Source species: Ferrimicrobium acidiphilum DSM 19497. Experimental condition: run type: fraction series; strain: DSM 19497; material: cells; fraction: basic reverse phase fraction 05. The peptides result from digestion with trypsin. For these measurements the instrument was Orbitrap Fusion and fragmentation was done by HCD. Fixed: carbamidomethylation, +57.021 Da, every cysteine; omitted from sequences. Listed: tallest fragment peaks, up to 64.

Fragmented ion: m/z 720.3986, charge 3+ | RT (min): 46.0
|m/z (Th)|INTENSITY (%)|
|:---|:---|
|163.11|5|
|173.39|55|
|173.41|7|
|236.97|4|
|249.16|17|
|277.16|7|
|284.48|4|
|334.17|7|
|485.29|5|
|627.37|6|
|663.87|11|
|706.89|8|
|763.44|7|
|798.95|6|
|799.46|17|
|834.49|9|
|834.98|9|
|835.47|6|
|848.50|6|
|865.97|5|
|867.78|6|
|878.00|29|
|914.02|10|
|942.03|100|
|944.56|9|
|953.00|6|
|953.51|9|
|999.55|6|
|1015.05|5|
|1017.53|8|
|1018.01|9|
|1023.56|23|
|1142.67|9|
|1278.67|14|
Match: IYGASAALLIAAALDRGDLER
Reliability: good
Calculated mass: 2158.1746 Da
Error: -0.3 ppm
Share of listed intensity explained: 49%
Cleavages seen: 8 of 20
From protein: indole-3-glycerol-phosphate synthase (trpC, A0A0D8FS28)
Protein positions: 98-118
Taxon: Ferrimicrobium acidiphilum
Explained peaks:
y19 2+: 942.03
y17 2+: 878.00
y20 2+: 1023.56
a2: 249.16
y16 2+: 834.49
y13 2+: 706.89
b2: 277.16
b3: 334.17
y14 2+: 763.44
y15 2+: 798.95
y20-NH3 2+: 1015.05